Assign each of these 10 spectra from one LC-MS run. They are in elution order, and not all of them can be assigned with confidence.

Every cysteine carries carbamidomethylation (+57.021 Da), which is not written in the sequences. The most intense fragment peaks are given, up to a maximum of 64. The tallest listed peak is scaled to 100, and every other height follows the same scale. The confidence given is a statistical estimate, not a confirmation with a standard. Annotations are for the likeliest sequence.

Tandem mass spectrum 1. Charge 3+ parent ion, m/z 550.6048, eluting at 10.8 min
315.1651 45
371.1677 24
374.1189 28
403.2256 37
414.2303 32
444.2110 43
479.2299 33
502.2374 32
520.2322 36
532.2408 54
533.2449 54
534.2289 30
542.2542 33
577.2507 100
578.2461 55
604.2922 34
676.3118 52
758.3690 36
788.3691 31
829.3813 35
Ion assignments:
315.17: b5^2
758.37: b6 +E
533.24: y4-H2O
534.23: y4-NH3
502.24: y8-H2O^2
371.17: b6-NH3^2
Proposed sequence: TRLEEEIVEQTM[+15.9949]R (confidence 25%) or anything else (confidence 75%)

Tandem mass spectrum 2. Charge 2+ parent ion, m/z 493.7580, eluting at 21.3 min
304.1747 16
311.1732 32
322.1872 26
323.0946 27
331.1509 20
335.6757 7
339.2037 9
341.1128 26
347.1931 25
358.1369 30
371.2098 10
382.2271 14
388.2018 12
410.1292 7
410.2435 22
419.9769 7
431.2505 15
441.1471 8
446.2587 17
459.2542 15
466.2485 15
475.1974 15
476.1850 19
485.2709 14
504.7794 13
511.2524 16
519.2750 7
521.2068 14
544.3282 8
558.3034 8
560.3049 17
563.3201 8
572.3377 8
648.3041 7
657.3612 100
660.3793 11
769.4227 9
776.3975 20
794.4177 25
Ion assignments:
339.20: b3 +R[+10.0083]TA
511.25: b5 +GD
648.30: b6 +H
322.19: b3-NH3
Proposed sequence: R[+10.0083]TAGDHPGR[+10.0083] (confidence 50%) or anything else (confidence 50%)

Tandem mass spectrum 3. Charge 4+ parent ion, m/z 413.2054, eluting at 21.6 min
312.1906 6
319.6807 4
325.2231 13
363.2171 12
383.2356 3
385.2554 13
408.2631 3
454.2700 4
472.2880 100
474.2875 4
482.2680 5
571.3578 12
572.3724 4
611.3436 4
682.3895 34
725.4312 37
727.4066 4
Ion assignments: no ion series assigned
Proposed sequence: unassigned

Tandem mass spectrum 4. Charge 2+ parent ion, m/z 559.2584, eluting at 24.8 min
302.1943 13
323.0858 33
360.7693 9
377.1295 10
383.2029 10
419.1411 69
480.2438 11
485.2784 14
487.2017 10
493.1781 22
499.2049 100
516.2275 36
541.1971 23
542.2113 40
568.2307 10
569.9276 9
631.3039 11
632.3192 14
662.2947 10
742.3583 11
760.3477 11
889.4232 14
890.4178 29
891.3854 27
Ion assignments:
302.19: y2 +FK[+8.0142]
631.30: y5 +AEE
760.35: y6 +E
889.42: y7 +E
487.20: b4
742.36: y6-H2O
Proposed sequence: DLEEAEEFK[+8.0142] (confidence 85%) or anything else (confidence 15%)
Protein match: TATA box-binding protein-associated factor RNA polymerase I subunit B (TAF1B, Q53T94) | Species: Homo sapiens

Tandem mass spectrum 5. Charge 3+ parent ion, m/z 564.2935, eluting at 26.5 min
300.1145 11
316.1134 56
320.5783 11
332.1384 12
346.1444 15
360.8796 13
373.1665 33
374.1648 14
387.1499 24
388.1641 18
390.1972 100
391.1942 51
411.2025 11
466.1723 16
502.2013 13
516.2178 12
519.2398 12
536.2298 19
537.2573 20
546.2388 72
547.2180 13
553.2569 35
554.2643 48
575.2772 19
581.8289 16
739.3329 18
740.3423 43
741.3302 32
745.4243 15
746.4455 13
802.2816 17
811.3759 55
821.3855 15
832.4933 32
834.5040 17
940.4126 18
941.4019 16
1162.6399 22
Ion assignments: no ion series assigned
Proposed sequence: no peptide assigned

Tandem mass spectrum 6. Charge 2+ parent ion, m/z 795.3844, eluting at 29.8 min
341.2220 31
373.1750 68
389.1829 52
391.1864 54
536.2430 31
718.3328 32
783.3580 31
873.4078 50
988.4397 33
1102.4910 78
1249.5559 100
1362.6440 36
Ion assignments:
873.41: y7
988.44: y8 +D
1102.49: y9 +N
1249.56: y10 +F
1362.64: y11 +L
341.22: b3 +NLL
Proposed sequence: NLLFNDNTECLAR[+10.0083] (confidence 90%)
Protein match: Lactotransferrin (LTF, P02788) | Species: Homo sapiens

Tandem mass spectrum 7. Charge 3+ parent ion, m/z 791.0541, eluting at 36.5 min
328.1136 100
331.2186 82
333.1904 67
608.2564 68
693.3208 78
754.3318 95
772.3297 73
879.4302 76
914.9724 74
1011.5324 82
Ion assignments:
1011.53: y16^2
608.26: b5
Proposed sequence: FTTEEEVDYTVEK[+8.0142]CIQHVK[+8.0142] (confidence 40%) or anything else (confidence 60%)

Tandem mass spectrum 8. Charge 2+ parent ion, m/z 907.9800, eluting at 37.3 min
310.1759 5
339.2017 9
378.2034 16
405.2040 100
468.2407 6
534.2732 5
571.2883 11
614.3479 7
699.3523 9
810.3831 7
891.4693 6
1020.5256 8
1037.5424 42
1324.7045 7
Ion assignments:
891.47: y8
405.20: b3 +AFW
571.29: b4 +R[+10.0083]
699.35: b5 +Q
Proposed sequence: AFWR[+10.0083]QPAGPGSGIR[+10.0083]ER[+10.0083] (confidence 35%) or anything else (confidence 65%)

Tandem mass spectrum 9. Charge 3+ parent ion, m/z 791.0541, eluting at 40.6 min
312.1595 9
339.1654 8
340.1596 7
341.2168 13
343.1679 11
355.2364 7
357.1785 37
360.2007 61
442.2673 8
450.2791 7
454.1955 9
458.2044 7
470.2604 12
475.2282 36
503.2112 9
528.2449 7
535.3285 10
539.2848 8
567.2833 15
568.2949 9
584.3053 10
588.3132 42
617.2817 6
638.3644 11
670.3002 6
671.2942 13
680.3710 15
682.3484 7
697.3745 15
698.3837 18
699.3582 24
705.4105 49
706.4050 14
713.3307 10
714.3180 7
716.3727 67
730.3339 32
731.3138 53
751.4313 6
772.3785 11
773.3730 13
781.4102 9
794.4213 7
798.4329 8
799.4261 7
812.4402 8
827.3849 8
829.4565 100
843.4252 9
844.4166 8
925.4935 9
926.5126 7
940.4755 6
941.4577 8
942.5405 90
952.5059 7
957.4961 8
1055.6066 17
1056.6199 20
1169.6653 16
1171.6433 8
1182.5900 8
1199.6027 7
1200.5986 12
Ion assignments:
799.43: y9
343.17: b7^2
781.41: y9-H2O
925.49: y11-H2O
584.31: y14-NH3^2
926.51: y11-H2O isotope
Proposed sequence: DGAMGPRGPPGPPGSPGSPGVTGPSGK (confidence 30%) or VLQDWNALK[+8.0142]SM[+15.9949]IMFGSQENK[+8.0142] (confidence 5%) or anything else (confidence 65%)

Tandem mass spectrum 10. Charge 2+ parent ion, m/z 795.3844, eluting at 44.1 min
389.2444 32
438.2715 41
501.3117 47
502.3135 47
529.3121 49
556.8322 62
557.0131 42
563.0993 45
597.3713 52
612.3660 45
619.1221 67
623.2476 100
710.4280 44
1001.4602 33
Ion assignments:
597.37: y5
623.25: b5
Proposed sequence: DYSEQEIQESIIK[+8.0142] (confidence 40%) or anything else (confidence 60%)

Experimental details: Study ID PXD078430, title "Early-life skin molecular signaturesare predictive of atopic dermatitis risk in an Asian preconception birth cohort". Taxonomy: Homo sapiens. Sample details: material: skin tape strip (antecubital fossa); time: week 1. Protease used: trypsin. The instrument was Orbitrap Eclipse, and the fragmentation method was HCD.